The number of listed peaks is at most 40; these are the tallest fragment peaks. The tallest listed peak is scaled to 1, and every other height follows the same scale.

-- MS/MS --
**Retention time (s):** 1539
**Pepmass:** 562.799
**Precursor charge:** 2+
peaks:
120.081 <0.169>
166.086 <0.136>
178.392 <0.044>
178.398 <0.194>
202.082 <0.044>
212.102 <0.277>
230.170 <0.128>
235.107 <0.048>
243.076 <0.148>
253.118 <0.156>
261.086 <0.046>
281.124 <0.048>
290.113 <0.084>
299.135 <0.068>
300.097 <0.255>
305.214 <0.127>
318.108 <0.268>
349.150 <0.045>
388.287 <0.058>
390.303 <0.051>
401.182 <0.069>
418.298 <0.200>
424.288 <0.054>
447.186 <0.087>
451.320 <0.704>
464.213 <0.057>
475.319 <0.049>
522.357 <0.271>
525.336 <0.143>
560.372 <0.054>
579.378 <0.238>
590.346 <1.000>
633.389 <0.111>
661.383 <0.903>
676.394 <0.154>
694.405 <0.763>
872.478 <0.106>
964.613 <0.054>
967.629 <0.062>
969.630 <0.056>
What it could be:
#1 [TMTpro]-LGDAPNSF | 0.99
Modified residues: a TMTpro tag on the N-terminus
Chemical formula: C44[13C]7H78N10[15N]2O16
Calculated monoisotopic mass: 1123.5834 Da
Matched intensity: 45%
Bonds covered: 6 of 7
Source protein: Altered inheritance of mitochondria protein 3 (AIM3, P38266)
Protein positions: 715-722
Protein's organism: Saccharomyces cerevisiae
Peptide ends: one end was not made by the enzyme
Order taken from the database: P5-N6
Annotation: {"166.086": "y1", "253.118": "y2", "464.213": "y4", "418.298": "b1", "475.319": "b2", "590.346": "b3", "661.383": "b4", "872.478": "b6", "235.107": "y2-H2O", "349.150": "y3-H2O", "447.186": "y4-NH3", "390.303": "a1", "633.389": "a4", "281.124": "internal PNS-H2O", "299.135": "internal PNS", "120.081": "imm F", "305.214": "cleaved tag"}

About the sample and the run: Organism of origin: Saccharomyces cerevisiae. Recorded for this sample: strain: W303; material: cells; genotype: wild type; medium: YEPD (yeast extract, peptone, glucose); method: TMT isobaric labelling. Proteolytic enzyme: trypsin. Fragmentation type: HCD.